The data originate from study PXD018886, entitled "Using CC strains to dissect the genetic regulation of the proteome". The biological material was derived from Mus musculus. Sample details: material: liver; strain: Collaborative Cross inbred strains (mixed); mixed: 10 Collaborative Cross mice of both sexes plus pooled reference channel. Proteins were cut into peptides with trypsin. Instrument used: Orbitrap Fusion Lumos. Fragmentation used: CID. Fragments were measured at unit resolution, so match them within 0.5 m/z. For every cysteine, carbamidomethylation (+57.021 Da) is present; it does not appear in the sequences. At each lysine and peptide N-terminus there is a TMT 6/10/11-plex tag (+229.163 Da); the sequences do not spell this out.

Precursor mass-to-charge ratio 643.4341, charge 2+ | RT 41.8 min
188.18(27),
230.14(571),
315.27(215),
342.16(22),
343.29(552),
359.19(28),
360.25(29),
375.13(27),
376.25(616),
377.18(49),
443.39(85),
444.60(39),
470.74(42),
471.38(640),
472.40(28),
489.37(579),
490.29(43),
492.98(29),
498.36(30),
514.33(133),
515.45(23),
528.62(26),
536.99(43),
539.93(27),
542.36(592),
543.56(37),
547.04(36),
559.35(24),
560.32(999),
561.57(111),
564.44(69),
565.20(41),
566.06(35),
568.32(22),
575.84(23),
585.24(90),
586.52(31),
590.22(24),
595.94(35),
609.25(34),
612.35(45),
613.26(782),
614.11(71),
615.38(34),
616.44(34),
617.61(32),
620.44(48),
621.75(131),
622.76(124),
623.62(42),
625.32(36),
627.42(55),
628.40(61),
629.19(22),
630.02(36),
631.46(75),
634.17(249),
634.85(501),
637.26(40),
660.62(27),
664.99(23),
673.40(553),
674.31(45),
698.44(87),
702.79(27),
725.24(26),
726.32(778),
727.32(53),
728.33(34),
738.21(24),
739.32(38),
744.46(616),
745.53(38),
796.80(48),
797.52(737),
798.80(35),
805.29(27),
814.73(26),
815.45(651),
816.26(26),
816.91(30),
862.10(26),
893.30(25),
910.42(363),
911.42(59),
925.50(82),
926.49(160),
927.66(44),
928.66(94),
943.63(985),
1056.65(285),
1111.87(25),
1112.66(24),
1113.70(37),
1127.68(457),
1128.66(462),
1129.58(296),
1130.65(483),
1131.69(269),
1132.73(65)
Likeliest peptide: LQAAIALK
Estimated confidence: 99%
Alternatives: none
Formula: C54[13C]8H110N12[15N]2O14; Explained intensity: 65%; Bond coverage: 7 of 7; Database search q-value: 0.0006; Protein: Bifunctional epoxide hydrolase 2 (Ephx2, P34914); Residues: 106-113; Species: Mus musculus
Peak assignments: 376.25 [y1], 489.37 [y2], 560.32 [y3], 673.40 [y4], 744.46 [y5], 815.45 [y6], 943.63 [y7], 343.29 [b1], 542.36 [b3], 613.26 [b4], 726.32 [b5], 797.52 [b6], 910.42 [b7], 359.19 [y1-NH3], 925.50 [y7-H2O], 926.49 [y7-NH3], 315.27 [a1], 443.39 [a2], 514.33 [a3], 698.44 [a5], 471.38 [b2 or y2-H2O], 634.17 [p-H2O++], 377.18 [y1 13C], 490.29 [y2 13C], 614.11 [b4 13C], 674.31 [y4 13C], 727.32 [b5 13C], 745.53 [y5 13C], 816.26 [y6 13C], 911.42 [b7 13C], 927.66 [y7-NH3 13C]